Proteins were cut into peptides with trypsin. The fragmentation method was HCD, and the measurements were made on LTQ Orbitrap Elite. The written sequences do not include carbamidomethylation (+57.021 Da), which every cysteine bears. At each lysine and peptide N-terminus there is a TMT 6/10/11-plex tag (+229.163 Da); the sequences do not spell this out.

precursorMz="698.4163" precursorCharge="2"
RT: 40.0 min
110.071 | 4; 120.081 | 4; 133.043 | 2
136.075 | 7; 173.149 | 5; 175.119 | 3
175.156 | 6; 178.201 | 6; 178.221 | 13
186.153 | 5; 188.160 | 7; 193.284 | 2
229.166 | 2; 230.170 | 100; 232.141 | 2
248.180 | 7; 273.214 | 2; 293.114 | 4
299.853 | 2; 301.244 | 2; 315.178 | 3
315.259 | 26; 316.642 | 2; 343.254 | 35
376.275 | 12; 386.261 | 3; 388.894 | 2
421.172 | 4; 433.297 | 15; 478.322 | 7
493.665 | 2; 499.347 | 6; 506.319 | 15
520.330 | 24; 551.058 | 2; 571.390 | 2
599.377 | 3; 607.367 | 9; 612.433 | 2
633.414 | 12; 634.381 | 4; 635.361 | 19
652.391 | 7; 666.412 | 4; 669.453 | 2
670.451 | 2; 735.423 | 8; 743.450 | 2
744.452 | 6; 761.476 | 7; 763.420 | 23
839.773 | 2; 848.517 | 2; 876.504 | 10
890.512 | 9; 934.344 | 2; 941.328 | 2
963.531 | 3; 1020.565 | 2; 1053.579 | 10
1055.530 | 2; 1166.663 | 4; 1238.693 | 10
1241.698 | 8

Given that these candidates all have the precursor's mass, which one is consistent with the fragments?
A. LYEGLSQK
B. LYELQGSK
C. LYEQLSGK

LYEQLSGK, choice C. Count of matched b and y ions: 8 for A, 10 for B and 14 for C.

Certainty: confident
Fragment annotation: 230.170 [intact tag], 343.254 [b1], 315.259 [a1], 520.330 [y3], 763.420 [b4], 635.361 [b3], 506.319 [b2], 433.297 [y2], 376.275 [y1], 633.414 [y4], 876.504 [b5], 1053.579 [y7], 890.512 [y6], 607.367 [a3], 735.423 [a4], 478.322 [a2], 136.075 [imm Y], 761.476 [y5], 744.452 [y5-NH3], 293.114 [int(YE)], 421.172 [int(YEQ)], 963.531 [b6], 1020.565 [b7]